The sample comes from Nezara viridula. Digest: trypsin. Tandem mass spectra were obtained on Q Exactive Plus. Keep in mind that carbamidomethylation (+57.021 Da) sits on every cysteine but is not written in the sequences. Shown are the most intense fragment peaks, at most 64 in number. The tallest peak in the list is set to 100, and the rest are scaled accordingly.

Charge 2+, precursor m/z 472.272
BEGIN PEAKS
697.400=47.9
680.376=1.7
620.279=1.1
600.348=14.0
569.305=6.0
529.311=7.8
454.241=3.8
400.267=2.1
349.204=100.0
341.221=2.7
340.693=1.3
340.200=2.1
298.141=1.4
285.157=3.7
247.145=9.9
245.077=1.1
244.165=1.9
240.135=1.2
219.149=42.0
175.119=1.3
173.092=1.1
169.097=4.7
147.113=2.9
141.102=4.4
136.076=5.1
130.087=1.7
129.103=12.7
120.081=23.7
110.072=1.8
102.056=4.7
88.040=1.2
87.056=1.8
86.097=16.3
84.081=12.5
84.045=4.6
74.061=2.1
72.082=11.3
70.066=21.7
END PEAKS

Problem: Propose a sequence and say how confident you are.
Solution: FVPAERPK, 99%

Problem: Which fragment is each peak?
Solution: 147.113 [y1]; 244.165 [y2]; 400.267 [y3]; 529.311 [y4]; 600.348 [y5]; 697.400 [y6]; 349.204 [y6++]; 247.145 [b2]; 129.103 [y1-H2O]; 130.087 [y1-NH3]; 680.376 [y6-NH3]; 340.200 [y6-H2O++]; 340.693 [y6-NH3++]; 219.149 [a2]; 141.102 [int PA-CO]; 169.097 [int PA]; 298.141 [int PAE]; 454.241 [int PAER]; 70.066 [immonium P]; 72.082 [immonium V]; 84.045 [immonium E-H2O]; 84.081 [immonium K-NH3]; 102.056 [immonium E]; 120.081 [immonium F]

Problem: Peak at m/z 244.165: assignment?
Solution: m/z 244.165 is identified as y2, representing the last 2 residues (PK), charge 1+.